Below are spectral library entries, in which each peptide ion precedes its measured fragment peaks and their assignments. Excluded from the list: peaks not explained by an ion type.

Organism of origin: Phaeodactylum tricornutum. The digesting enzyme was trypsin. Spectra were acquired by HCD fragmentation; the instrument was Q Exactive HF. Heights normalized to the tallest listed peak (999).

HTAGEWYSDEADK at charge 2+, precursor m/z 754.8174
peak(1270.520, 76) [y11] peak(1182.461, 63) [y10-NH3] peak(1013.423, 60) [y8] peak(827.340, 187) [y7] peak(664.282, 184) [y6] peak(462.222, 79) [y4] peak(333.178, 200) [y3] peak(316.112, 54) [internal DEA]
peak(262.140, 189) [y2] peak(239.115, 456) [b2] peak(211.120, 67) [a2] peak(159.092, 53) [imm. W] peak(147.113, 299) [y1] peak(136.076, 55) [imm. Y] peak(130.087, 175) [y1-NH3] peak(129.103, 426) [y1-H2O]
peak(110.072, 999) [imm. H] peak(102.055, 77) [imm. E]
ID confidence: confident, 99%

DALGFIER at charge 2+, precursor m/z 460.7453
peak(734.413, 373) [y6] peak(621.334, 999) [y5] peak(417.244, 77) [y3] peak(304.160, 83) [y2] peak(187.071, 440) [b2] peak(175.119, 629) [y1] peak(159.077, 574) [a2] peak(120.081, 476) [imm. F]
ID confidence: confident, 98%

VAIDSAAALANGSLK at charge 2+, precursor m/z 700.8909
peak(1117.579, 111) [y12] peak(844.480, 46) [y9] peak(589.332, 127) [y6] peak(518.290, 45) [y5] peak(404.248, 35) [y4] peak(386.239, 999) [y4-H2O] peak(274.102, 191) [internal DSA] peak(258.144, 50) [internal GSL]
peak(256.093, 40) [internal DSA-H2O] peak(240.134, 301) [internal GSL-H2O] peak(171.112, 203) [b2] peak(147.113, 259) [y1] peak(143.118, 173) [a2] peak(130.086, 134) [y1-NH3] peak(129.102, 330) [y1-H2O]
ID confidence: confident, 99%

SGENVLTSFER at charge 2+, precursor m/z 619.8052
peak(965.501, 153) [y8] peak(752.391, 773) [y6] peak(639.309, 744) [y5] peak(538.262, 163) [y4] peak(175.119, 999) [y1] peak(145.061, 219) [b2] peak(120.081, 977) [imm. F]
ID confidence: confident, 99%